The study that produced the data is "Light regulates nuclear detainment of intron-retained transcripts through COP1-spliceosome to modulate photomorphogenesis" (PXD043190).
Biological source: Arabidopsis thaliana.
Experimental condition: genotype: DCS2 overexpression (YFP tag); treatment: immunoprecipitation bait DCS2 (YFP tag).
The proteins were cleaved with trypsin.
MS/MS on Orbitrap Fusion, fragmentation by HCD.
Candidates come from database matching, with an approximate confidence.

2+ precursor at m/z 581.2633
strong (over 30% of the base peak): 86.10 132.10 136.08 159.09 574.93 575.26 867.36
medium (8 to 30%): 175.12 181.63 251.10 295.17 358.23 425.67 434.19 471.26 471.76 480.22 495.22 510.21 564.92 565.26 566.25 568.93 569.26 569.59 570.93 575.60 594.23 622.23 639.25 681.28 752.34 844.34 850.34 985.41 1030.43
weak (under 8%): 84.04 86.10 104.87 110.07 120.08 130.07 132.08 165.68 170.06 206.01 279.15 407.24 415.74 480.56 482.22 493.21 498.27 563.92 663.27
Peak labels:
132.10 y1
295.17 y2
510.21 b4
639.25 b5
752.34 b6
867.36 b7
434.19 b7^2
1030.43 b8
482.22 a4
495.22 internal-HELD
84.04 immonium E-H2O
86.10 immonium L/I
110.07 immonium H
136.08 immonium Y
159.09 immonium W
Candidate: WGEHELDYL (very strong, 98%)
Modifications: none | Elemental formula: C54H72N12O17 | Theoretical neutral mass: 1160.5138 Da | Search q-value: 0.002 | Residues whose order the peaks leave open: W1-H4